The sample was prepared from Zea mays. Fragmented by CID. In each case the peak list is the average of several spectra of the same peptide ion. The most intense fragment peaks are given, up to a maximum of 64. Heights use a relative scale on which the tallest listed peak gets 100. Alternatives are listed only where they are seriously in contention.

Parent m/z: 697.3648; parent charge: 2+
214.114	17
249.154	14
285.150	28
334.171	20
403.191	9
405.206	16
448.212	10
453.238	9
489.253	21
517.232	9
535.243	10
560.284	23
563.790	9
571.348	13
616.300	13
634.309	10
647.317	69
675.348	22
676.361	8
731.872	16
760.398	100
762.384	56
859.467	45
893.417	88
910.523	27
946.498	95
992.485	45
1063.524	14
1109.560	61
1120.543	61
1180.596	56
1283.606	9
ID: NVAYSVISAGWAR
Posterior probability: 0.99
Intensity explained: 59%
Bond coverage: 8 of 12
Stretches of unproven order: N1-V2, G10-R13
Ion assignments: b2 (214.114), b3 (285.150), int(VAY) (334.171), b4 (448.212), y4 (489.253), b5-H2O (517.232), b5 (535.243), y5 (560.284), b6-H2O (616.300), b6 (634.309), y6 (647.317), y7 (760.398), y8 (859.467), y9 (946.498), y10 (1109.560), y11 (1180.596)